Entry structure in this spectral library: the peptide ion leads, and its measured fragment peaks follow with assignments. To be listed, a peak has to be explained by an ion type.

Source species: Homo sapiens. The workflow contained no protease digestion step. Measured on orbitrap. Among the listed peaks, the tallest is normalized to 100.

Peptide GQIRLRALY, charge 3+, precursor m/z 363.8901
[136.0760, 100%] (imm(Y))
[904.5724, 92%] (y7)
[1015.6080, 83%] (y8-NH3)
[86.0971, 64%] (imm(L/I))
[182.0815, 48%] (y1)
[880.5836, 45%] (a8)
[1089.6558, 32%] (prec)
[169.0612, 22%] (b2-NH3)
[186.0879, 19%] (b2)
[767.4994, 19%] (a7)
[795.5004, 18%] (b7)
[908.5790, 13%] (b8)
[791.4899, 11%] (y6)
[635.3878, 11%] (y5)
[1032.6313, 10%] (y8)
[84.0450, 8%] (imm(Q-NH3))
[707.4349, 7%] (b6-NH3)
[778.4689, 7%] (b7-NH3)
[891.5557, 5%] (b8-NH3)
[270.1931, 4%] (int IR)
[774.4693, 3%] (y6-NH3)
[295.1671, 3%] (y2)
Est. probability: 0.99